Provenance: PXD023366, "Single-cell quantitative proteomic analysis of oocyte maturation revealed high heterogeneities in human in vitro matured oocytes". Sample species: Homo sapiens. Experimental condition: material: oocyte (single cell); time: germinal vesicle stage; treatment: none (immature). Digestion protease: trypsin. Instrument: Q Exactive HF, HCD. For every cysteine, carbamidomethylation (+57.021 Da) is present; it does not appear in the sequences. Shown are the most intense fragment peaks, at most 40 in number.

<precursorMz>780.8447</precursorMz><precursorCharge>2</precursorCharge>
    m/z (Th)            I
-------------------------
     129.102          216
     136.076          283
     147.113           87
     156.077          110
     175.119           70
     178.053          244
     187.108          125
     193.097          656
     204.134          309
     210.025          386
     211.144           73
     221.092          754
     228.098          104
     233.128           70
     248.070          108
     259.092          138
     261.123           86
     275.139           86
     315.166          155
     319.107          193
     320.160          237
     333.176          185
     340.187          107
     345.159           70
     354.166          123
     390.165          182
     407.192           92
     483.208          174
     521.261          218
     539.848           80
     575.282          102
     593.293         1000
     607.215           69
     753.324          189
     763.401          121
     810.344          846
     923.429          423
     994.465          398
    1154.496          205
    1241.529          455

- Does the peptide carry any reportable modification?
  No modification to report.

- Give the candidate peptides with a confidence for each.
  GYVSCALGCPYEGK
Estimated probability: 0.99

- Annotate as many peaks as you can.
  129.102: y1-H2O, 136.076: Y immonium, 147.113: y1, 187.108: y2-NH3, 193.097: a2, 204.134: y2, 221.092: b2, 233.128: PY-CO internal, 248.070: SC internal, 261.123: PY internal, 315.166: y3-H2O, 319.107: SCA internal, 320.160: b3, 333.176: y3, 345.159: CAL internal, 390.165: PYE internal, 407.192: b4, 575.282: y5-H2O, 593.293: y5, 753.324: y6, 810.344: y7, 923.429: y8, 994.465: y9, 1154.496: y10, 1241.529: y11

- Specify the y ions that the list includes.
  y1, y2, y3, y5, y6, y7, y8, y9, y10 and y11.

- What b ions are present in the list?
  b2, b3 and b4.

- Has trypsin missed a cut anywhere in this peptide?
  Zero missed sites.

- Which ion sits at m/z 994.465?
  The peak at m/z 994.465 belongs to y9, i.e. the last 9 residues (ALGCPYEGK), charge 1+.